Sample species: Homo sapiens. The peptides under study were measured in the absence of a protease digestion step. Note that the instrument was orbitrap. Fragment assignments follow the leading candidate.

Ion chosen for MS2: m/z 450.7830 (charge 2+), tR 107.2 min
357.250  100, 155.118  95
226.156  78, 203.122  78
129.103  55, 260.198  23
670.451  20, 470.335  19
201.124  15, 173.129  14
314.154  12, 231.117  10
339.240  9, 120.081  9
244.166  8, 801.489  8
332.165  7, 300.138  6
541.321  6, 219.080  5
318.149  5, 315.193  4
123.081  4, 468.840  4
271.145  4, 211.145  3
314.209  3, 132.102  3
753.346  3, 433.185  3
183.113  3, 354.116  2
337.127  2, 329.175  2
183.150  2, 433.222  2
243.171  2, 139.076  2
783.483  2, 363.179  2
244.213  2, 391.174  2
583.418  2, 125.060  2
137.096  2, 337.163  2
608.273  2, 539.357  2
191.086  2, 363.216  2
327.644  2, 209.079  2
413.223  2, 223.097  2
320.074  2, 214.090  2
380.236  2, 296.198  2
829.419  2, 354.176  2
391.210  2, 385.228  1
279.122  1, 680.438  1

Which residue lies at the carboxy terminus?
Leucine or isoleucine, symbol L/I.

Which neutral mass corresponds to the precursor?
Neutral mass = 2 × (m/z − 1.00728) = 899.551 Da.

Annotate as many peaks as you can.
132.102,y1 +I
260.198,y2 +K
357.250,y3 +P
470.335,y4 +L
583.418,y5 +I
670.451,y6 +S
801.489,y7 +M
231.117,b2 +VM
318.149,b3 +S
243.171,y2-NH3
339.240,y3-H2O
783.483,y7-H2O
300.138,b3-H2O
413.223,b4-H2O
203.122,a2
173.129,internal SI-CO
183.113,internal SI-H2O
183.150,internal LP-CO
191.086,internal MS-CO
201.124,internal SI
211.145,internal LP
219.080,internal MS
226.156,internal PK
296.198,internal SIL-H2O
314.154,internal MSI-H2O
314.209,internal SIL
332.165,internal MSI

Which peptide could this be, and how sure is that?
VMSILPKI
Assignment confidence: very strong
Runners-up: nothing close